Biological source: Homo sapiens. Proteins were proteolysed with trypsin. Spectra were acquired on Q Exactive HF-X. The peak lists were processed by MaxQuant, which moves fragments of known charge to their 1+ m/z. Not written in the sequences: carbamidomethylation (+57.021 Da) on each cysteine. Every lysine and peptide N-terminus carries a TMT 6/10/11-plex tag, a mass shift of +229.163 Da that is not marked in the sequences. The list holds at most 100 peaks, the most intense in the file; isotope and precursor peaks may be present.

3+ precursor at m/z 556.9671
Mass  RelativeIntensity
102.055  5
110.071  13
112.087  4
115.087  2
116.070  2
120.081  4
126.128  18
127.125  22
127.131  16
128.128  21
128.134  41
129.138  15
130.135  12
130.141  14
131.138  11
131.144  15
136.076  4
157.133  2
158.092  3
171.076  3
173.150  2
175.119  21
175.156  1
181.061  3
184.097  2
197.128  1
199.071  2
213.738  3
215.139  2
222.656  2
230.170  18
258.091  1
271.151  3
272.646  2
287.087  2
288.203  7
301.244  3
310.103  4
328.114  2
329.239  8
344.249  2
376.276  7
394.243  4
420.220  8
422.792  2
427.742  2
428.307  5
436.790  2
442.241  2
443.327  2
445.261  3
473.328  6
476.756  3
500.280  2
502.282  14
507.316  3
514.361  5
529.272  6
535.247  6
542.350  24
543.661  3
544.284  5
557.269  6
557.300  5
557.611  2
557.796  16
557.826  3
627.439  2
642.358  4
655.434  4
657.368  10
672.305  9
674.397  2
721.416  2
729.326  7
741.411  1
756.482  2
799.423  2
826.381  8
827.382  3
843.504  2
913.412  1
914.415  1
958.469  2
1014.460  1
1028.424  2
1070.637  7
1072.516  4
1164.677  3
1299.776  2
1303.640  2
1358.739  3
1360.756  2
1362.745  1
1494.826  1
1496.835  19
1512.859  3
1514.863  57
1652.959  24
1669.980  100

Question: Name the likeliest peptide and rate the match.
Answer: VVNITSPGHDASSR, confident

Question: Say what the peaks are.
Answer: reporter 128.134 | b3 542.350 | reporter 127.125 | reporter 128.128 | y1 175.119 | reporter 126.128 | intact tag 230.170 | reporter 127.131 | reporter 129.138 | reporter 131.144 | reporter 130.141 | Imm-H 110.071 | reporter 130.135 | reporter 131.138 | y6 672.305 | y8 826.381 | b1 329.239 | y4 420.220 | y7 729.326 | y5 535.247 | b2 428.307 | b4 655.434 | Imm-R-NH3 112.087 | y1-NH3 158.092 | a1 301.244 | y8 13C 827.382 | a4 627.439 | b5 756.482 | y9 13C 914.415 | y10 1014.460 | y9 913.412

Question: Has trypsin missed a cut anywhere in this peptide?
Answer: The peptide contains none.

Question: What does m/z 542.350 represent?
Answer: The peak at m/z 542.350 is the ion b3, which here means the first 3 residues (VVN), charge 1+.

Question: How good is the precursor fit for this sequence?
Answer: By calculation the m/z is 556.9671, which means an error of +0.1 ppm.